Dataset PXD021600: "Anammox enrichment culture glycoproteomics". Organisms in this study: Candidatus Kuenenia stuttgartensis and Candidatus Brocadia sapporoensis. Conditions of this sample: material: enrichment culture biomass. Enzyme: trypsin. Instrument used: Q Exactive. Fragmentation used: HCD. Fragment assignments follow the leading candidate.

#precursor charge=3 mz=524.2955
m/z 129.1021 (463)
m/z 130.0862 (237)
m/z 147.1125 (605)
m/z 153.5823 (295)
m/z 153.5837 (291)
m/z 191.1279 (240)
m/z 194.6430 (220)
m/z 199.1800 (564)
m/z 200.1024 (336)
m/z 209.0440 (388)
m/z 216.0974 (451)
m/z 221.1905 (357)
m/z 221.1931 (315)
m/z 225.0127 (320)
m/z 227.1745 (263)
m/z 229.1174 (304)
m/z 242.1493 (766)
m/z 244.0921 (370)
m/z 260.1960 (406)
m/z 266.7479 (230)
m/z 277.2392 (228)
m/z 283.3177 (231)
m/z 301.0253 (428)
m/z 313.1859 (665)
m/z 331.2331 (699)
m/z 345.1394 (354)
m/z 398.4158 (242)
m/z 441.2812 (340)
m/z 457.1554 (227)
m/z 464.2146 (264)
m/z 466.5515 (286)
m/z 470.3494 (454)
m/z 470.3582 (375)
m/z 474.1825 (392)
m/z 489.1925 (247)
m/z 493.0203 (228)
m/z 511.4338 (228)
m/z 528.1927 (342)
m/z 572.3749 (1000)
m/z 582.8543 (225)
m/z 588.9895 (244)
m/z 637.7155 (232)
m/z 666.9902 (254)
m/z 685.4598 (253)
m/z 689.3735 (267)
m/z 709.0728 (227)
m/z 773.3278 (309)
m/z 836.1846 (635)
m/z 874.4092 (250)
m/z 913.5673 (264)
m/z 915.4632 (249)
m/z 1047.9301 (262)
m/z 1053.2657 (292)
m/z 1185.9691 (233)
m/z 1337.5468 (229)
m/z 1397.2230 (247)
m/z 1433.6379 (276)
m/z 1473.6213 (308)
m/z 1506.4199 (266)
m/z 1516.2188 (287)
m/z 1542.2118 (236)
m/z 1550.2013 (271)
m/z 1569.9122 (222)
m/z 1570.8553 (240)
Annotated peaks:
- y1+, 147.1125
- y2+, 260.1960
- y3+, 331.2331
- y5+, 572.3749
- y6+, 685.4598
- y8+, 913.5673
- b2+, 216.0974
- b3+, 345.1394
- b4+, 474.1825
- b7+, 773.3278
- y1-H2O+, 129.1021
- y1-NH3+, 130.0862
- y4-H2O+, 441.2812
- b4-NH3+, 457.1554
- b5-NH3+, 528.1927
- precursor+, 1570.8553
- internal LQA, 313.1859
Top hit: TNEEAIDLILQAIK
ID confidence: 99%
Next best: none
Modified residues: none
Monoisotopic mass: 1569.8614 Da
Error: +2.1 ppm
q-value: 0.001
Species: Kuenenia stuttgartiensis
Observed mass: 1569.865 Da